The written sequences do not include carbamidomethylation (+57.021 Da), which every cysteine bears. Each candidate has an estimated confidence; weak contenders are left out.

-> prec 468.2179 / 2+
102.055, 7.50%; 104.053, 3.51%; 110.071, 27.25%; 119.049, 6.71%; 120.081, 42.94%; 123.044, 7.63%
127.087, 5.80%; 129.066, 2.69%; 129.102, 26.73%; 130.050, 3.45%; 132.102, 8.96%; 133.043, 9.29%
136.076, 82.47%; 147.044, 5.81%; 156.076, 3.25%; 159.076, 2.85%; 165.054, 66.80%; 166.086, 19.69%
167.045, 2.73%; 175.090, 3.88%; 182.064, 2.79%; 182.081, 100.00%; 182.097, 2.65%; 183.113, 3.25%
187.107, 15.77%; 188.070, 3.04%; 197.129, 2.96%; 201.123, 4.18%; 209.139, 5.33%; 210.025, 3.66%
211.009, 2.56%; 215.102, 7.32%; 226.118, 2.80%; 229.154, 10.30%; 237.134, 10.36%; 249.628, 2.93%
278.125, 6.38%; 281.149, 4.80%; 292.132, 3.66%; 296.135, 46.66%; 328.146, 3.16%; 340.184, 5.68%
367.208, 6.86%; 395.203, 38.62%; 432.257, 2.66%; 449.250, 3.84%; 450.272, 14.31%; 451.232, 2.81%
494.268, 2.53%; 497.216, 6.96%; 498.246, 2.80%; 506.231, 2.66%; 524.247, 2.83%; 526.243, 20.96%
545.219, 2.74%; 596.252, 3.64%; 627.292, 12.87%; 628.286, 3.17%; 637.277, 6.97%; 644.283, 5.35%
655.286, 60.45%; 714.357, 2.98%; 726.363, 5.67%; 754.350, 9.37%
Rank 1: SAHVMEVY [0.99]
Modified residues: none; Formula: C41H62N10O13S; Theoretical neutral mass: 934.4219 Da; Mass error: -0.6 ppm; Share of listed intensity explained: 58%; Backbone bonds with an ion: 6 of 7; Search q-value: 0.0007; Observed mass: 934.421 Da; Order not fixed by the main ion series: S1-A2
Fragment ions: 102.055 -> imm. E, 104.053 -> imm. M, 110.071 -> imm. H, 136.076 -> imm. Y, 159.076 -> b2, 182.081 -> y1, 209.139 -> int(HV-28), 237.134 -> int(HV), 278.125 -> b3-18, 281.149 -> y2, 296.135 -> b3, 328.146 -> b6^2, 367.208 -> a4, 395.203 -> b4, 497.216 -> int(HVME), 498.246 -> a5, 526.243 -> b5, 627.292 -> a6, 637.277 -> b6-18, 655.286 -> b6, 726.363 -> a7, 754.350 -> b7

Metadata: In terms of species, the sample is from Homo sapiens. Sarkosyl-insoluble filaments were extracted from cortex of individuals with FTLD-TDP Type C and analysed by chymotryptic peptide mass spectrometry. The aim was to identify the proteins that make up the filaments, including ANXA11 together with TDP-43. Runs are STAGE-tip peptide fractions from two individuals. Recorded for this sample: material: prefrontal cortex, sarkosyl-insoluble filament extract; clinical group: FTLD-TDP type C; extract: sarkosyl-insoluble, chymotrypsin digest; fraction: 1. Cleavage enzyme: chymotrypsin. Instrument used: Q Exactive Plus. Fragmentation used: HCD.